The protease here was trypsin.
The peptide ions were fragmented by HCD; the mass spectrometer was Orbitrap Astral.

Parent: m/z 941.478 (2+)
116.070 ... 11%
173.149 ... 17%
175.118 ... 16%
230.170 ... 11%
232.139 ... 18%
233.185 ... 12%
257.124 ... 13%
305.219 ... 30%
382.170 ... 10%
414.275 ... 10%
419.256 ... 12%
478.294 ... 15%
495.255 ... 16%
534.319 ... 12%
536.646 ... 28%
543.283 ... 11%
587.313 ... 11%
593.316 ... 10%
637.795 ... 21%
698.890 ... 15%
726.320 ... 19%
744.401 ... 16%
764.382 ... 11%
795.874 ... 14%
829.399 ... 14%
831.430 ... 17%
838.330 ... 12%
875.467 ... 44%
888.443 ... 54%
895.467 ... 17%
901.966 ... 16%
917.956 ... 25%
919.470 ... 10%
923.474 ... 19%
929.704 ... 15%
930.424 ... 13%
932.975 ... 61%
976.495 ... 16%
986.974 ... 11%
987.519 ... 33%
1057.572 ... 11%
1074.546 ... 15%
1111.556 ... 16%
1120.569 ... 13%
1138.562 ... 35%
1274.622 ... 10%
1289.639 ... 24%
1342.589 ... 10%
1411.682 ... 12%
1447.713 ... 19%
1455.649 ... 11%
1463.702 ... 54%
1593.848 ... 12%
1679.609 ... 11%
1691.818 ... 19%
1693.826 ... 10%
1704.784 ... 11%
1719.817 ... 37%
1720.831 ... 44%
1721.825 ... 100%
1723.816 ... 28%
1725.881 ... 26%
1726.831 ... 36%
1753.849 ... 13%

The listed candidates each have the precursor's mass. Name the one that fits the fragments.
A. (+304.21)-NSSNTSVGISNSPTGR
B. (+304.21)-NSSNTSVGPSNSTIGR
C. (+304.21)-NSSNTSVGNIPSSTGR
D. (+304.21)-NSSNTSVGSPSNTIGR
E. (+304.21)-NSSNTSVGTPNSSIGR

Choice D ((+304.21)-NSSNTSVGSPSNTIGR). b and y ions matched to peaks: 10 for A, 10 for B, 10 for C, 12 for D and 10 for E.

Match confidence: almost certain, 99%
Peak assignments:
* 175.12 = y1
* 232.14 = y2
* 419.26 = b1
* 478.29 = a2
* 543.28 = y5-NH3
* 593.32 = b3
* 744.40 = y7
* 831.43 = y8
* 888.44 = y9
* 932.98 = parent-NH3^2+
* 976.50 = b7-H2O
* 987.52 = y10
* 1074.55 = y11
* 1138.56 = b9
* 1289.64 = y13
* 1463.70 = y15